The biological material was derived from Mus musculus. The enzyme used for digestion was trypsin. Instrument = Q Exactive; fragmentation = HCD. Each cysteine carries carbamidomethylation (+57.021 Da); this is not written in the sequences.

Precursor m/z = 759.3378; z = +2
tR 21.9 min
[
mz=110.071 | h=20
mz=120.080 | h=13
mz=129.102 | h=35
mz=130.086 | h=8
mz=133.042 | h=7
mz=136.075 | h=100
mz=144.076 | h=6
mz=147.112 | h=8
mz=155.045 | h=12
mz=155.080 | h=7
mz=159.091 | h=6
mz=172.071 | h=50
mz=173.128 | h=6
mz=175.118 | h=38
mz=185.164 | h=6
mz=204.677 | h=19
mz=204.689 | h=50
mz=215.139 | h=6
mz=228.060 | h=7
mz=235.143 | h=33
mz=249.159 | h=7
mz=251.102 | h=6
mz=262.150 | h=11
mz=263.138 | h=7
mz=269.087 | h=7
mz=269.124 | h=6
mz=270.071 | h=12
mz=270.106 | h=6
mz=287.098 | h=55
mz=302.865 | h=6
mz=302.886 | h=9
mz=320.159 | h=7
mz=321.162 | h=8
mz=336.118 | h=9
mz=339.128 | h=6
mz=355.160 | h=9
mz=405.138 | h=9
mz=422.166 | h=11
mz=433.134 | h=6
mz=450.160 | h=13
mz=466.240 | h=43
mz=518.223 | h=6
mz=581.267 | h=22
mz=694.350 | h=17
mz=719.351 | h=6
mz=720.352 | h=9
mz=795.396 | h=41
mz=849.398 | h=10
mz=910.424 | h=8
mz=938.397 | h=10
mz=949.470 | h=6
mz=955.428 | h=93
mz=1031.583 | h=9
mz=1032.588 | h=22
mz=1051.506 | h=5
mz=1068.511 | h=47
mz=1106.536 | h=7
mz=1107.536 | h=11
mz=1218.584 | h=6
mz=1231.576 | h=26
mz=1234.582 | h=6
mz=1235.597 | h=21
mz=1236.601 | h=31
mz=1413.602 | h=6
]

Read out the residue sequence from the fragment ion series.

For the precursor at m/z 759.3378 in charge state 2+, the neutral mass is 1516.661 Da.

Reading the y ions from the C-terminus, with water plus a proton (19.018) as the start:
y1 175.118: +156.100 = R
y3 466.240: +291.122 = possibly Q + Y (order not shown)
y4 581.267: +115.027 = D
y5 694.350: +113.083 = L/I
y6 795.396: +101.046 = T
y7 955.428: +160.032 = C(+57.02)
y8 1068.511: +113.083 = L/I
y9 1231.576: +163.065 = Y
Beyond the last y ion, up to the whole peptide (MH+): 286.09 = an unassigned stretch

b ladder, starting at 1.007 for a proton, read from the N-terminus:
b2 172.071: +171.064 = possibly G + N (order not shown)
b3 287.098: +115.027 = D
b4 450.160: +163.062 = Y

The steps fix <171.064>DYLCTLD<291.122>R, where a mass stands for residues that they leave open. Leu and Ile weigh the same, so both are written L.

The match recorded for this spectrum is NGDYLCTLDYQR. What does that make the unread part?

The gap of 171.064 is NG, calculated 171.064.
The gap of 291.122 is YQ, calculated 291.122.
Total: 1516.662 Da calculated, 1516.661 Da from the precursor.

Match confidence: 0.99
Assignments:
133.042 imm(C(cam))
136.075 imm(Y)
144.076 a2
155.045 b2-NH3
172.071 b2
175.118 y1
215.139 int(TL)
269.087 b3-H2O
270.071 b3-NH3
287.098 b3
336.118 int(GDY)
422.166 a4
433.134 b4-NH3
450.160 b4
466.240 y3
581.267 y4
694.350 y5
795.396 y6
938.397 y7-NH3
955.428 y7
1068.511 y8
1231.576 y9